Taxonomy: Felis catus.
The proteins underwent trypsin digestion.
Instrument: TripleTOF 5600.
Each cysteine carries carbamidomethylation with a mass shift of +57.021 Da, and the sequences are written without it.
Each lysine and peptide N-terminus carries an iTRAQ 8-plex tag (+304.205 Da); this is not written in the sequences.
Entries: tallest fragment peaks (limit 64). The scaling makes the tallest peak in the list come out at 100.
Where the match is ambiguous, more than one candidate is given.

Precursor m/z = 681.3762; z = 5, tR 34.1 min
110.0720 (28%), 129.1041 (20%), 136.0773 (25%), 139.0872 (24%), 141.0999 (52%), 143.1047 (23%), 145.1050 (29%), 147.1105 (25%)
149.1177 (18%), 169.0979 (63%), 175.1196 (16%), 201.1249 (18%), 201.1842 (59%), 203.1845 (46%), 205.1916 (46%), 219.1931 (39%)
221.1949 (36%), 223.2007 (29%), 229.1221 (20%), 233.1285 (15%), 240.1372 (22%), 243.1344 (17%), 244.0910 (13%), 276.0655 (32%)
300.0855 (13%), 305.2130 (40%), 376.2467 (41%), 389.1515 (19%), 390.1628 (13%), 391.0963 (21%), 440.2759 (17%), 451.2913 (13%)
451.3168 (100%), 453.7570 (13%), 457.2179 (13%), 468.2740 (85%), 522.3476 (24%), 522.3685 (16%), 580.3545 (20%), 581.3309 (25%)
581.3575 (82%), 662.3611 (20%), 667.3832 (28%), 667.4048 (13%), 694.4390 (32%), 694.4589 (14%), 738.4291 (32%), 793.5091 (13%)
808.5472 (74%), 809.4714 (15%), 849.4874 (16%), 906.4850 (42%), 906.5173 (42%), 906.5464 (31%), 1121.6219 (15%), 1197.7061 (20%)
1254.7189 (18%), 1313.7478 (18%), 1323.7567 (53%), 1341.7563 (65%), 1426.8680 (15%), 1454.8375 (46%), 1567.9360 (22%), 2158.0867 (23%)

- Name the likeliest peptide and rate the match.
  AKPYEGSILEADCDILIPAASEK
Match confidence: secure

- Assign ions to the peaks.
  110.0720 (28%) n/a, 129.1041 (20%) n/a, 136.0773 (25%) immonium Y, 139.0872 (24%) n/a, 141.0999 (52%) n/a, 143.1047 (23%) n/a, 145.1050 (29%) n/a, 147.1105 (25%) n/a
149.1177 (18%) n/a, 169.0979 (63%) n/a, 175.1196 (16%) n/a, 201.1249 (18%) n/a, 201.1842 (59%) n/a, 203.1845 (46%) n/a, 205.1916 (46%) n/a, 219.1931 (39%) n/a
221.1949 (36%) n/a, 223.2007 (29%) n/a, 229.1221 (20%) n/a, 233.1285 (15%) n/a, 240.1372 (22%) n/a, 243.1344 (17%) n/a, 244.0910 (13%) n/a, 276.0655 (32%) n/a
300.0855 (13%) n/a, 305.2130 (40%) tag ion, 376.2467 (41%) b1, 389.1515 (19%) n/a, 390.1628 (13%) internal-PYE, 391.0963 (21%) n/a, 440.2759 (17%) n/a, 451.2913 (13%) n/a
451.3168 (100%) y1, 453.7570 (13%) y6^2+, 457.2179 (13%) n/a, 468.2740 (85%) n/a, 522.3476 (24%) n/a, 522.3685 (16%) n/a, 580.3545 (20%) y2, 581.3309 (25%) n/a
581.3575 (82%) n/a, 662.3611 (20%) n/a, 667.3832 (28%) y3, 667.4048 (13%) n/a, 694.4390 (32%) n/a, 694.4589 (14%) n/a, 738.4291 (32%) y4, 793.5091 (13%) n/a
808.5472 (74%) b2, 809.4714 (15%) y5, 849.4874 (16%) n/a, 906.4850 (42%) n/a, 906.5173 (42%) y6, 906.5464 (31%) n/a, 1121.6219 (15%) n/a, 1197.7061 (20%) b5
1254.7189 (18%) b6, 1313.7478 (18%) n/a, 1323.7567 (53%) b7-H2O, 1341.7563 (65%) b7, 1426.8680 (15%) n/a, 1454.8375 (46%) b8, 1567.9360 (22%) b9, 2158.0867 (23%) b14

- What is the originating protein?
  Glutamate dehydrogenase 1, mitochondrial (GLUD1, A0ABI7WMV6), residues 371 to 393.

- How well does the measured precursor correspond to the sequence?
  The expected m/z is 681.3777, making the error -2.2 ppm.

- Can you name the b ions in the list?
  b1, b2, b5, b6, b7, b8, b9 and b14.